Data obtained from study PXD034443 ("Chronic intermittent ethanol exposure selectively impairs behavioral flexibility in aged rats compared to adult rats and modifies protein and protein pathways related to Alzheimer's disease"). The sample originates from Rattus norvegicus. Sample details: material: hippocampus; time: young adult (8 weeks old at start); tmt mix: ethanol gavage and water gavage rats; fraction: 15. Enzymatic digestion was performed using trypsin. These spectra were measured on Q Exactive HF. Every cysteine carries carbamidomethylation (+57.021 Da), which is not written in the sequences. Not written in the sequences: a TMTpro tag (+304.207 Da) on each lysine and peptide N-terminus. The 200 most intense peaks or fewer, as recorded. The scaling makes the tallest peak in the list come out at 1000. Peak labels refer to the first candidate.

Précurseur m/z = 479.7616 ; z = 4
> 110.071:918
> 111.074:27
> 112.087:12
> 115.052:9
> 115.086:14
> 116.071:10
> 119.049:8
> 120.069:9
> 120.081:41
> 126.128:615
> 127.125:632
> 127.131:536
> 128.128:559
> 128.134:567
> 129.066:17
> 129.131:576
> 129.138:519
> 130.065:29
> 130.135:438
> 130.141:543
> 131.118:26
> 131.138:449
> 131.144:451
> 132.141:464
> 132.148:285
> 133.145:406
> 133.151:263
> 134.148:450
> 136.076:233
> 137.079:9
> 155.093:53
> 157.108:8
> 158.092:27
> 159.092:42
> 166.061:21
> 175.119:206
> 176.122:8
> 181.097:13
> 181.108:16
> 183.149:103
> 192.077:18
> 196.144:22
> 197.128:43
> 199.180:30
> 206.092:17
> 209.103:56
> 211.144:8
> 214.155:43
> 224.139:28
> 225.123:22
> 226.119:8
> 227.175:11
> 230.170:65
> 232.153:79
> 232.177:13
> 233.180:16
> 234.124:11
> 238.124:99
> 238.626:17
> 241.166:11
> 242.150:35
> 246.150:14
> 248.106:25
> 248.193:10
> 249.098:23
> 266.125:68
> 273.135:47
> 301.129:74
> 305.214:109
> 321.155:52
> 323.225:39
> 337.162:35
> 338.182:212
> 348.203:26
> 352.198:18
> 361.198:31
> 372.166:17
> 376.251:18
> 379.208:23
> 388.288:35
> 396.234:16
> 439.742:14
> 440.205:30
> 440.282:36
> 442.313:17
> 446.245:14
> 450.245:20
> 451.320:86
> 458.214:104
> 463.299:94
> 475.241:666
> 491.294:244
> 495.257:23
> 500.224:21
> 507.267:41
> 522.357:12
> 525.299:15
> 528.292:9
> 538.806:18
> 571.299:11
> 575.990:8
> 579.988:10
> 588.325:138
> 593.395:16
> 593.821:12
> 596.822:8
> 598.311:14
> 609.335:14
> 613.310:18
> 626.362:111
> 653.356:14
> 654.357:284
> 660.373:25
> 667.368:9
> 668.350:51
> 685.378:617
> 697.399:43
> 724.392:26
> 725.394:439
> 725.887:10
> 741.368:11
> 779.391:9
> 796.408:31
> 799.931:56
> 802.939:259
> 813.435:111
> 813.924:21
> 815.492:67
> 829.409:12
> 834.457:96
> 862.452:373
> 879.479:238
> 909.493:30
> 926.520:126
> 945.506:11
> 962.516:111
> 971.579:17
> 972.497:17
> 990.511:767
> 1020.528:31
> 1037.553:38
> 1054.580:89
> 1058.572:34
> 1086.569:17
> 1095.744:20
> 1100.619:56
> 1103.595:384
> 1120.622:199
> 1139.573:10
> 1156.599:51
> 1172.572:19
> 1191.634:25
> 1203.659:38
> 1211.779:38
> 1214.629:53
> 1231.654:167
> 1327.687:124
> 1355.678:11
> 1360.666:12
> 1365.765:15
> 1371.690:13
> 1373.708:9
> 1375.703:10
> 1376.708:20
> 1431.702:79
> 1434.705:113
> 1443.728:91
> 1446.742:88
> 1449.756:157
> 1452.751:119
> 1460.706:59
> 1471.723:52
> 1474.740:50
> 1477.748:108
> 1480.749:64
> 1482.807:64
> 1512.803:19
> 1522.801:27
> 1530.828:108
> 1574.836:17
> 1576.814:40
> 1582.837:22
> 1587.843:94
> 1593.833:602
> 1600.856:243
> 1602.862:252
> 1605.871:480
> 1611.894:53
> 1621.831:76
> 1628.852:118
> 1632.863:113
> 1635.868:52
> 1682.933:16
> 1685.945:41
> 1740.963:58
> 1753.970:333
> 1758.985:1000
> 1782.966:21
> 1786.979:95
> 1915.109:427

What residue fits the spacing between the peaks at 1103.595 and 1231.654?
Here the gap is 128.059, a match for glutamine (Q) with its residue mass of 128.059.

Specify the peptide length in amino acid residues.
The peptide has 12 residues.

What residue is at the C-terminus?
It is arginine (R).

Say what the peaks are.
110.071 = Imm-H; 111.074 = Imm-H iso1; 112.087 = Imm-R-NH3; 126.128 = tag reporter; 127.125 = tag reporter; 127.131 = tag reporter; 128.128 = tag reporter; 128.134 = tag reporter; 129.131 = tag reporter; 129.138 = tag reporter; 130.135 = tag reporter; 130.141 = tag reporter; 131.138 = tag reporter; 131.144 = tag reporter; 132.141 = tag reporter; 132.148 = tag reporter; 133.145 = tag reporter; 133.151 = tag reporter; 134.148 = tag reporter; 136.076 = Imm-Y; 137.079 = Imm-Y iso1; 157.108 = y1-H2O; 158.092 = y1-NH3; 159.092 = Imm-W; 175.119 = y1; 176.122 = y1 iso1; 181.108 = int(AH-CO); 183.149 = int(PI-CO); 209.103 = int(AH); 211.144 = int(PI); 214.155 = int(QL-CO); 226.119 = int(QP); 238.124 = y3²⁺; 238.626 = y3²⁺ iso1; 242.150 = int(QL); 266.125 = int(HQ); 273.135 = int(HY-CO); 301.129 = int(HY); 305.214 = intact tag; 321.155 = y2-NH3; 337.162 = int(AHQ); 338.182 = y2; 348.203 = int(PIH); 352.198 = y8³⁺; 372.166 = int(YAH); 379.208 = int(HQL); 450.245 = int(AHQL); 458.214 = y3-NH3; 463.299 = a1; 475.241 = y3; 491.294 = b1; 500.224 = int(YAHQ); 507.267 = int(HQLQ); 571.299 = y4-NH3; 588.325 = y4; 626.362 = a2; 654.357 = b2; 668.350 = y5-NH3; 685.378 = y5; 697.399 = a3; 725.394 = b3; 796.408 = y6-NH3; 813.435 = y6; 834.457 = a4; 862.452 = b4; 909.493 = y7-NH3; 926.520 = y7; 962.516 = a5; 972.497 = b5-H2O; 990.511 = b5; 1037.553 = y8-NH3; 1054.580 = y8; 1086.569 = b6-NH3; 1103.595 = b6; 1191.634 = y9; 1203.659 = a7; 1214.629 = b7-NH3; 1231.654 = b7

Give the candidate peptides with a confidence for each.
1. WYAHQLQPIHYR [99%]

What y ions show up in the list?
y1, y2, y3, y4, y5, y6, y7, y8 and y9.

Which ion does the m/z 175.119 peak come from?
The signal at m/z 175.119 is annotated y1: the last residue (R), charge 1+.